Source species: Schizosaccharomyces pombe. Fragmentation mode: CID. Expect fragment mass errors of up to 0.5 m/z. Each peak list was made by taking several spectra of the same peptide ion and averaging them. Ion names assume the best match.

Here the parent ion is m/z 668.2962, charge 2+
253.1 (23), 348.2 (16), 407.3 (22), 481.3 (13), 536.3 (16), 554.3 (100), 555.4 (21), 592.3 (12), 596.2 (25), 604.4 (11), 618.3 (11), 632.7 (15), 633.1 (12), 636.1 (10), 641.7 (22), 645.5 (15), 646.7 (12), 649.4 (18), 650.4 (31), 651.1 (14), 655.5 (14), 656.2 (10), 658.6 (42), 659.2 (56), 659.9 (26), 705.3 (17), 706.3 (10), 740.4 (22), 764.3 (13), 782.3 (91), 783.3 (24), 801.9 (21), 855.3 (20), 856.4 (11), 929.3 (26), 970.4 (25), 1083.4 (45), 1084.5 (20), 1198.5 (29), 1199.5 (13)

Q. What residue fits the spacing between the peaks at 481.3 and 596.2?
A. Measured gap 114.9 versus residue mass 115.0: a match to aspartate (D).

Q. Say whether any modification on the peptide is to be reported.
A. No, none to report.

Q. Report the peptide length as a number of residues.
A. A total of 11 residues.

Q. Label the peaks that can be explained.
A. 407.3 -> y3 | 554.3 -> y4 | 740.4 -> y6 | 855.3 -> y7 | 970.4 -> y8 | 1083.4 -> y9 | 1198.5 -> y10 | 253.1 -> b2 | 481.3 -> b4 | 596.2 -> b5 | 782.3 -> b7 | 929.3 -> b8 | 536.3 -> y4-H2O | 348.2 -> b3-H2O | 764.3 -> b7-H2O | 659.2 -> p-H2O++ | 555.4 -> y4 isotope | 783.3 -> b7 isotope | 856.4 -> y7 isotope | 1084.5 -> y9 isotope | 1199.5 -> y10 isotope

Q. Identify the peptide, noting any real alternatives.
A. HDIDDADFPYK
Match probability: 99%

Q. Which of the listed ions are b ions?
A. b2, b4, b5, b7 and b8.

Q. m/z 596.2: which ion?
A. The signal at m/z 596.2 is annotated b5: the first 5 residues (HDIDD), charge 1+.

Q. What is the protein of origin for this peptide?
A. Vacuolar transporter chaperone complex subunit 2 (vtc2, O13718), residues 409 to 419.

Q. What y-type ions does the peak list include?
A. y3, y4, y6, y7, y8, y9 and y10.